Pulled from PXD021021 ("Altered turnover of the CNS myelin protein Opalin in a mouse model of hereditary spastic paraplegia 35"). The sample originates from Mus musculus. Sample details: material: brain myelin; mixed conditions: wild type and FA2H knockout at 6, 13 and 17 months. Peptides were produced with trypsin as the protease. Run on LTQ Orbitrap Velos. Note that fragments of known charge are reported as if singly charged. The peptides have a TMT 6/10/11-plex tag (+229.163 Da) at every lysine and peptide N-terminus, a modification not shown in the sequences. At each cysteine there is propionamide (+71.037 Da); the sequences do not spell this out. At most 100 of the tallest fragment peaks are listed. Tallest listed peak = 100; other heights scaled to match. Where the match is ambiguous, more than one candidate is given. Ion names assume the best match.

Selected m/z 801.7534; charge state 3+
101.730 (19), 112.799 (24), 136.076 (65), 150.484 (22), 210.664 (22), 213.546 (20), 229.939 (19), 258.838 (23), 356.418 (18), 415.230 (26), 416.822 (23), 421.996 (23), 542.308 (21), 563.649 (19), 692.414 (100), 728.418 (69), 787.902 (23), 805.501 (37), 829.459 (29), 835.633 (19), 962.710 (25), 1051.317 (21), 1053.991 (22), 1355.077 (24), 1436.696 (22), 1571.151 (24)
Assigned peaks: 136.076 is immonium Y, 692.414 is y5, 728.418 is b6, 787.902 is y12²⁺, 805.501 is y6, 829.459 is b7
First choice: AAEAGVTEEQYGYLGTSAK
How sure: about even, 60%